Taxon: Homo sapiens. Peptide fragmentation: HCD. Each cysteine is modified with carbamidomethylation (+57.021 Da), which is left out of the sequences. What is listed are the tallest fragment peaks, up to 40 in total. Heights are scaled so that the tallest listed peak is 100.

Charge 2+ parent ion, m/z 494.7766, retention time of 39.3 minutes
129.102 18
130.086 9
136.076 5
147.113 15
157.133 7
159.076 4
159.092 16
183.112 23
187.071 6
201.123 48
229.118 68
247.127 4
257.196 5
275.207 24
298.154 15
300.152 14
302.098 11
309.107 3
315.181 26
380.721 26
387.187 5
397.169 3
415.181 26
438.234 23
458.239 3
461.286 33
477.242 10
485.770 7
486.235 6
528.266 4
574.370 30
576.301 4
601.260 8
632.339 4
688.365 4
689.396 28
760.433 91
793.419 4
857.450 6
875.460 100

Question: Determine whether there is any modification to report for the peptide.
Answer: None to report.

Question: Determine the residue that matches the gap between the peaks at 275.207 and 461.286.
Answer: Gap of 186.079 observed, consistent with residue mass 186.079 for tryptophan (W).

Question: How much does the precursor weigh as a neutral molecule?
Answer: 987.539 Da, the result of (m/z minus 1.00728) times 2.

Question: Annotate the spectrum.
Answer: 147.113 [y1 +K], 275.207 [y2 +K], 461.286 [y3 +W], 574.370 [y4 +I], 689.396 [y5 +D], 760.433 [y6 +A], 380.721 [y6^2], 875.460 [y7 +D], 438.234 [y7^2], 229.118 [b2 +LD], 300.152 [b3 +A], 415.181 [b4 +D], 528.266 [b5 +I], 129.102 [y1-H2O], 130.086 [y1-NH3], 257.196 [y2-H2O], 857.450 [y7-H2O], 397.169 [b4-H2O], 201.123 [a2], 387.187 [a4], 485.770 [precursor-H2O^2], 159.076 [DA-CO internal], 187.071 [DA internal], 302.098 [DAD internal], 315.181 [WK internal], 486.235 [ADIW internal], 159.092 [Imm-W]

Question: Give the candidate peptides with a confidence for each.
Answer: LDADIWKK (0.99)

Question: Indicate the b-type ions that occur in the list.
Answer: b2, b3, b4 and b5.

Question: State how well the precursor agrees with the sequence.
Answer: The calculated m/z comes out at 494.7767, for an error of -0.3 ppm.